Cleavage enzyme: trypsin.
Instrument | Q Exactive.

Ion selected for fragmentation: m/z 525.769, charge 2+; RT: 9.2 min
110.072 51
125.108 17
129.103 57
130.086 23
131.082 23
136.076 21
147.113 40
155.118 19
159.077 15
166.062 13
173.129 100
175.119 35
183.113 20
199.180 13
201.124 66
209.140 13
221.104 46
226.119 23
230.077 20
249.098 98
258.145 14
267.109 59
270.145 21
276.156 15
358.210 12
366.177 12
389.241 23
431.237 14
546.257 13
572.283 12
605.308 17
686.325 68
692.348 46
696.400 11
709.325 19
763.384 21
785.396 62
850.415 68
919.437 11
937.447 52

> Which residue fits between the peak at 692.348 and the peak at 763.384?
The step is 71.036; alanine (A) has residue mass 71.037 and matches it.

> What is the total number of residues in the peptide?
Its length is 10 residues.

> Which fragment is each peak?
y1 +K (147.113), y2 +E (276.156), y3 +L (389.241), y6 +STD (692.348), y7 +A (763.384), y8 +S (850.415), y9 +S (937.447), b2 +LS (201.124), y1-H2O (129.103), y1-NH3 (130.086), y2-H2O (258.145), y9-H2O (919.437), b2-H2O (183.113), b3-H2O (270.145), a2 (173.129), internal-SA-CO (131.082), internal-SA (159.077)

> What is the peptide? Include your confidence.
LSSASTDLEK
Probability correct: 0.99
Runners-up: -

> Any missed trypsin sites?
None.

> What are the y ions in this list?
y1, y2, y3, y6, y7, y8 and y9.

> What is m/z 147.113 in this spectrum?
m/z: 147.113 | Ion: y1 | Description: the last residue (K), charge 1+

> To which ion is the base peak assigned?
m/z 173.129 is labelled a2, which refers to the first 2 residues (LS), charge 1+, minus CO.